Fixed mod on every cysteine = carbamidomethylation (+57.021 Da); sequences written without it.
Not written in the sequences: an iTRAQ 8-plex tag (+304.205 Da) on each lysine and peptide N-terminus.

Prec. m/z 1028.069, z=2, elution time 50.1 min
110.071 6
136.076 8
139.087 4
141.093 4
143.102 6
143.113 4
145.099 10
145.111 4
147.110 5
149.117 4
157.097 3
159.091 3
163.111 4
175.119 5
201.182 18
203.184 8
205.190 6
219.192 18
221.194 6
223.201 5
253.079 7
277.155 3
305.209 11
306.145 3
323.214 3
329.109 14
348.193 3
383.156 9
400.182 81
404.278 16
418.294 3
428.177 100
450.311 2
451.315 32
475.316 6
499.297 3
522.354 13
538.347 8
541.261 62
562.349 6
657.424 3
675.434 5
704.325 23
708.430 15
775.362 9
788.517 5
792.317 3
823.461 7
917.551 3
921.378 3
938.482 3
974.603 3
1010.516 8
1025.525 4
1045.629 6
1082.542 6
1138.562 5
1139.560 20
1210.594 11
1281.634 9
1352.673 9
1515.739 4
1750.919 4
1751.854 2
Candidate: VASLLEGAPMEDSK (0.90)
PTMs: only the fixed ones; Formula: C75[13C]14H151N21[15N]2O29S; Bond coverage: 9 of 13; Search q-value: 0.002; Protein: VWFD domain-containing protein (C7M84_006716, A0A423TE88); Position in protein: 372-385; Precursor neutral mass: 2054.123 Da; Residues whose order the peaks leave open: G7-A8, P9-D12
What each peak is: 305.209 whole tag, 404.278 b(1), 451.315 y(1), 475.316 b(2), 538.347 y(2), 562.349 b(3), 657.424 b(4)-H2O, 675.434 b(4), 788.517 b(5), 917.551 b(6), 1010.516 y(6), 1045.629 b(8), 1138.562 y(8)

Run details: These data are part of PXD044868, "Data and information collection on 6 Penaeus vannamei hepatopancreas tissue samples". Sample species: Penaeus vannamei. The protease here was trypsin. The experiment used Q Exactive HF as its mass spectrometer.